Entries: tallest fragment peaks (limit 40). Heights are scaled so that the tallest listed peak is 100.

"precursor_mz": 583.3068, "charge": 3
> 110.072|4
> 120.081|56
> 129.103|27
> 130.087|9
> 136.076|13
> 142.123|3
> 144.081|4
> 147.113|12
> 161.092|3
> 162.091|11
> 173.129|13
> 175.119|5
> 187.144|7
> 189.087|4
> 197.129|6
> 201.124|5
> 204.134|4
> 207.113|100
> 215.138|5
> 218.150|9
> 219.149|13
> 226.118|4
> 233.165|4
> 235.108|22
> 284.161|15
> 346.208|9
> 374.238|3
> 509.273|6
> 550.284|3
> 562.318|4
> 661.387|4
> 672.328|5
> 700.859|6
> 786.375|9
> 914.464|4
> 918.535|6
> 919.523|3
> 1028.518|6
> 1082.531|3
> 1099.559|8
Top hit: SFITSIANKNYYGAAK, probability 0.99
PTMs: none; Theoretical neutral mass: 1746.8941 Da; Error: +2.6 ppm; Cleavages seen: 11 of 15
Interpreted peaks:
147.113 y1+
218.150 y2+
346.208 y4+
509.273 y5+
672.328 y6+
786.375 y7+
914.464 y8+
1028.518 y9+
1099.559 y10+
550.284 y10++
700.859 y13++
235.108 b2+
129.103 y1-H2O+
130.087 y1-NH3+
201.124 y2-NH3+
1082.531 y10-NH3+
207.113 a2+
161.092 internal-TS-CO
187.144 internal-IT-CO
189.087 internal-TS
197.129 internal-IT-H2O
215.138 internal-IT
120.081 imm(F)
136.076 imm(Y)

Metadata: The origin of the sample is Homo sapiens. Cytoplasmic protein fraction of PBMCs, tryptic digestion, shotgun LC-MS/MS on a Q Exactive. Recorded for this sample: material: peripheral blood mononuclear cells; treatment: inflammatory stimulation; extract: cytoplasmic protein fraction; method: Q Exactive, shotgun LC-MS/MS. Digested with trypsin. Precursors were fragmented using HCD.